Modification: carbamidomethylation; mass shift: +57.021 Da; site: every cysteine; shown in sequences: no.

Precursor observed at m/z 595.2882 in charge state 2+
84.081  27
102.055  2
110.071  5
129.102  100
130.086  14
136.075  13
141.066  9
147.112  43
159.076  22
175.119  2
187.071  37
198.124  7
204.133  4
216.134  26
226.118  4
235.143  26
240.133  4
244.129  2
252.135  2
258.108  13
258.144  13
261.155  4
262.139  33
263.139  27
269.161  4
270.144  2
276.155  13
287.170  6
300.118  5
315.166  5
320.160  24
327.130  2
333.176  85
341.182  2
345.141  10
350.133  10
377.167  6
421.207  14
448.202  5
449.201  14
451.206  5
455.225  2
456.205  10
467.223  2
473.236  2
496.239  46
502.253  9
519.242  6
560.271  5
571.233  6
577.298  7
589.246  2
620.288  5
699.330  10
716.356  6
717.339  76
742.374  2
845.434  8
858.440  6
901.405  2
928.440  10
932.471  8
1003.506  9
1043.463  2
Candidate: GEASKPTAADN(deam)K
Probability: 0.99
Chemical formula: C48H80N14O21 | Matched intensity: 56% | Cleavages seen: 10 of 11 | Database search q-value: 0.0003 | Neutral mass: 1188.562 Da | Order not shown by the fragments: G1-E2
Interpreted peaks: 84.081 [K-NH3 immonium]; 102.055 [E immonium]; 129.102 [y1-H2O]; 130.086 [y1-NH3]; 147.112 [y1]; 159.076 [a2]; 187.071 [b2]; 244.129 [y2-H2O]; 252.135 [internal PTA-H2O]; 258.108 [b3]; 262.139 [y2]; 269.161 [internal ASK-H2O]; 270.144 [internal PTA]; 287.170 [internal ASK]; 327.130 [b4-H2O]; 341.182 [internal PTAA]; 345.141 [b4]; 377.167 [y3]; 448.202 [y4]; 455.225 [b5-H2O]; 456.205 [b5-NH3]; 473.236 [b5]; 502.253 [y10^2]; 519.242 [y5]; 571.233 [internal PTAADN(deam)]; 620.288 [y6]; 699.330 [y7-H2O]; 717.339 [y7]; 742.374 [b8]; 845.434 [y8]; 928.440 [b10]; 932.471 [y9]; 1003.506 [y10]; 1043.463 [b11]

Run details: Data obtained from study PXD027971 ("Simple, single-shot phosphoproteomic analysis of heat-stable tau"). The study's record names Macaca mulatta and Rattus norvegicus. Recorded for this sample: material: dorsolateral prefrontal cortex; time: 15.5 years of age; age group: young; extract: heat-stable fraction, total lysate (unenriched). Proteolysis was carried out with trypsin. The experiment used Q Exactive as its mass spectrometer.